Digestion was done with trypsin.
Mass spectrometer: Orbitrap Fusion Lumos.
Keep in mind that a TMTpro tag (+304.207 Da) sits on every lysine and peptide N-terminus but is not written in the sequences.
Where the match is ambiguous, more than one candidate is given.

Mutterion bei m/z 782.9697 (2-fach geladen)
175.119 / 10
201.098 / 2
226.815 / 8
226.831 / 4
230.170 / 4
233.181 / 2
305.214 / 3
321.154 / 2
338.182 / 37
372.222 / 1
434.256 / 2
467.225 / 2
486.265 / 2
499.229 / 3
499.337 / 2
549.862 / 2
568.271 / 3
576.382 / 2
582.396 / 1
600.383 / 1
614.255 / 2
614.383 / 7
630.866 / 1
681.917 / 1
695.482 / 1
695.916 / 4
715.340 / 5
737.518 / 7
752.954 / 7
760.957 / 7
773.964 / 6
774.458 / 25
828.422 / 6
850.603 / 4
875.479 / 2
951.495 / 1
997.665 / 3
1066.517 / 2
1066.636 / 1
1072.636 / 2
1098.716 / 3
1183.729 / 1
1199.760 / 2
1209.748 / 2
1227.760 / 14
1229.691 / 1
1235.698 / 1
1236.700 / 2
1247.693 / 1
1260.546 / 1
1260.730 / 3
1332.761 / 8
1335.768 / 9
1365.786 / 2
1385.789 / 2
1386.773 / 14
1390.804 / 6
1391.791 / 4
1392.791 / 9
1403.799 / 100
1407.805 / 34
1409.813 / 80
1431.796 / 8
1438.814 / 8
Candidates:
* KIFTEYR (confidence 0.99)
Calculated mass: 1563.9270 Da
Matched intensity: 29%
Precursor neutral mass: 1563.925 Da
Stretches of unproven order: none
Peak labels: [(175.119, "y1"), (305.214, "tag ion"), (321.154, "y2-NH3"), (338.182, "y2"), (467.225, "y3"), (549.862, "b4^2"), (568.271, "y4"), (614.383, "b5^2"), (695.916, "b6^2"), (715.340, "y5"), (737.518, "b1"), (773.964, "parent-H2O^2"), (774.458, "parent-NH3^2"), (828.422, "y6"), (850.603, "b2"), (997.665, "b3"), (1098.716, "b4"), (1199.760, "a5"), (1209.748, "b5-H2O"), (1227.760, "b5")]